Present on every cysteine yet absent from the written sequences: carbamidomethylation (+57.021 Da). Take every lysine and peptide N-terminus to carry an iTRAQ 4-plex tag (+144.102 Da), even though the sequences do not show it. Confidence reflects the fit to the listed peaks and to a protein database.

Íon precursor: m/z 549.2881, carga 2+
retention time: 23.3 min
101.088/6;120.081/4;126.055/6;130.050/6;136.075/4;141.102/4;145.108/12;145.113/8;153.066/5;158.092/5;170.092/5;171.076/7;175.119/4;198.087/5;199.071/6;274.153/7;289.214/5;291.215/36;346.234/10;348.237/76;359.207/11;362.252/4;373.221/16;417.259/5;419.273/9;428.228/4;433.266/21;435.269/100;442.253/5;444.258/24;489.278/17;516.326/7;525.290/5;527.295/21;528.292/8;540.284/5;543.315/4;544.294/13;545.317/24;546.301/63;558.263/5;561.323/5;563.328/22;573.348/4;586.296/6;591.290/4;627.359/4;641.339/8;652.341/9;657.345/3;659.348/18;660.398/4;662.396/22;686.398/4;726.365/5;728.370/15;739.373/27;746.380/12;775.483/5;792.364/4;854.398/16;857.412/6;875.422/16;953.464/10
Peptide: VDSYGGSLR (90%)
Modifications: only the fixed ones; Formula: C44[13C]3H76N13[15N]O16; Precursor error: -1.7 ppm; Intensity explained: 15%; Backbone bonds with an ion: 5 of 8; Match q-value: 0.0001; Protein: Basement membrane-specific heparan sulfate proteoglycan core protein (HSPG2, P98160); Protein positions: 607-615; Measured neutral mass: 1096.562 Da
Matched peaks:
imm(Y)	136.075
tag ion	145.108
y1-17	158.092
y1	175.119
b2	359.207
b3-18	428.228
y5	489.278
precursor-18(2+)	540.284
b4-18	591.290
y6	652.341
y7	739.373
b7-18	792.364
y8	854.398

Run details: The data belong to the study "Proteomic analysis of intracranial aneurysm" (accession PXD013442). Taxon: Homo sapiens. Recorded for this sample: material: brain vessel tissue; groups in itraq mix: control and three intracranial aneurysm subgroups (pooled). The digestion used trypsin. Spectra were acquired by HCD fragmentation; the instrument was LTQ Orbitrap.